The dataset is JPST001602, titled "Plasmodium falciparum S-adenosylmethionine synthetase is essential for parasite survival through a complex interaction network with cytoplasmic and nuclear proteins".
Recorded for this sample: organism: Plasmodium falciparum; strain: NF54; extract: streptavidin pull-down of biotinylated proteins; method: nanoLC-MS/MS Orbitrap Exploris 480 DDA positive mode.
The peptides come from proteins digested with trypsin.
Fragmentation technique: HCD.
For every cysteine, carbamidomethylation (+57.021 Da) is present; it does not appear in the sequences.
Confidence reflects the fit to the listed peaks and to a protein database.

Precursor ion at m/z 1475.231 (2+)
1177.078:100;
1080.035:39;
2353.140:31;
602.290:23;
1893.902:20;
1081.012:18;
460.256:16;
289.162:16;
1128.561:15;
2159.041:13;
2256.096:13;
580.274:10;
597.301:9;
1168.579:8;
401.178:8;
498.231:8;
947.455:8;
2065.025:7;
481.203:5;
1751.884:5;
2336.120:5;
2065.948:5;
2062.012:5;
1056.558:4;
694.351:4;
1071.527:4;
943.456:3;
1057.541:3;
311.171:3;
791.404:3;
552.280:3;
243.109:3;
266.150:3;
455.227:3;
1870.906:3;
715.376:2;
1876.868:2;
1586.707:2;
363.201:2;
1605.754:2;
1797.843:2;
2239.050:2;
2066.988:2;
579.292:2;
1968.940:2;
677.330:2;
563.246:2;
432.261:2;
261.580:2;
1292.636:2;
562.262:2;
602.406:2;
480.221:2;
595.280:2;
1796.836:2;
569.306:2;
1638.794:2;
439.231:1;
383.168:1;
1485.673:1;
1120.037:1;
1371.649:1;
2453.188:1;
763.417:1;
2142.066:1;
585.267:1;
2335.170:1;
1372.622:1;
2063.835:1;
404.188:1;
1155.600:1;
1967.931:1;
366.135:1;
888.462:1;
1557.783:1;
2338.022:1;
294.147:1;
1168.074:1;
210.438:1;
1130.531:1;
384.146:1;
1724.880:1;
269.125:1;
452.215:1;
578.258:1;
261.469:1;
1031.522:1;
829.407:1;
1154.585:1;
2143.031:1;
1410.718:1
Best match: GTQNPVPPPPAPPLTNNQGENNIPTDNR, 99%
Elemental formula: C125H197N39O44
Calculated mass: 2948.4377 Da
Share of listed intensity explained: 82%
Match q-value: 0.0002
Observed mass: 2948.447 Da
Ion assignments: 243.11: int(QN) | 266.15: int(PPA) | 269.13: b3-H2O+ | 289.16: y2+ | 311.17: int(NPV) | 363.20: int(PPPA) | 383.17: b4-H2O+ | 384.15: b4-NH3+ | 401.18: b4+ | 404.19: y3+ | 439.23: int(QNPV) | 460.26: int(PPPPA) | 480.22: b5-H2O+ | 481.20: b5-NH3+ | 498.23: b5+ | 569.31: a6+ | 579.29: b6-H2O+ | 580.27: b6-NH3+ | 585.27: y5-NH3+ | 597.30: b6+ | 602.29: y5+ | 677.33: b7-NH3+ | 694.35: b7+ | 715.38: y6+ | 791.40: b8+ | 829.41: y7+ | 888.46: b9+ | 943.46: y8+ | 947.46: y17++ | 1056.56: b11+ | 1071.53: y20-NH3++ | 1080.04: y20++ | 1120.04: y21-NH3++ | 1128.56: y21++ | 1168.07: y22-H2O++ | 1168.58: y22-NH3++ | 1177.08: y22++ | 1371.65: y12+ | 1485.67: y13+ | 1586.71: y14+ | 1796.84: y16+ | 1797.84: y16+ isotope | 1876.87: y17-NH3+ | 1893.90: y17+ | 2062.01: y19+ | 2159.04: y20+ | 2239.05: y21-NH3+ | 2256.10: y21+ | 2335.17: y22-H2O+ | 2336.12: y22-NH3+ | 2353.14: y22+